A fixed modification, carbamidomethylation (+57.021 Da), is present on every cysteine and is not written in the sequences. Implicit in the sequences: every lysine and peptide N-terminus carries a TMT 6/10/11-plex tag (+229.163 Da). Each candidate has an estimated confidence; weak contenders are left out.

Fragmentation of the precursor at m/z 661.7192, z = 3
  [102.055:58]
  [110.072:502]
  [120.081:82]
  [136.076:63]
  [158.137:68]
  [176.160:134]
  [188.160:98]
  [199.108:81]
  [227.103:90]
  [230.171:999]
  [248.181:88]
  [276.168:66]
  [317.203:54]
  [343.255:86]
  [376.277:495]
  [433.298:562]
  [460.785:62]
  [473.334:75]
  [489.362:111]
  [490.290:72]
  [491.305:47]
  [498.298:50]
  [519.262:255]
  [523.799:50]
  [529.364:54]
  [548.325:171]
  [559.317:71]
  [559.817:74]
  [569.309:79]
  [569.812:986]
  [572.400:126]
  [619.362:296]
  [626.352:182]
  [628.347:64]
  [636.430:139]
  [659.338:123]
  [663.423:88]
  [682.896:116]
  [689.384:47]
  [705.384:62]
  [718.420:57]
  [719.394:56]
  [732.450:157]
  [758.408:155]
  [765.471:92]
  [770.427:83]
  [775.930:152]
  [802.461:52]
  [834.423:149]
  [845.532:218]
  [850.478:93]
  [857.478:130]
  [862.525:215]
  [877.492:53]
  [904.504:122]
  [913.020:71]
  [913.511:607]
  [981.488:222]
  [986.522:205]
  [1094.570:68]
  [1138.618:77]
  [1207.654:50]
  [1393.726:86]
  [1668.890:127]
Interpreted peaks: 376.277 y1+, 433.298 y2+, 548.325 y3+, 619.362 y4+, 732.450 y5+, 845.532 y6+, 317.203 b1+, 519.262 b3+, 1138.618 b6+, 569.812 b6++, 626.352 b7++, 682.896 b8++, 718.420 b9++, 775.930 b10++, 120.081 imm F, 230.171 tag ion
Peptide call: SSDKFDIIADGK, near certain, 99%
Calculated monoisotopic mass: 1982.1293 Da; Precursor mass error: +3.3 ppm; Explained intensity: 48%; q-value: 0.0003; Protein: Titin (TTN, Q8WZ42); Location: 12453-12464; Stretches of unproven order: S2-D3, K4-D6

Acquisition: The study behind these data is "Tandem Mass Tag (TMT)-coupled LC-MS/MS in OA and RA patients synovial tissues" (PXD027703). Derived from Homo sapiens. Conditions of this sample: run type: fraction series; material: synovial tissue; mixed groups: rheumatoid arthritis pools and osteoarthritis pools; extract: high pH reversed-phase peptide fraction. Cleavage enzyme: trypsin. Precursors were fragmented using HCD; instrument: Q Exactive.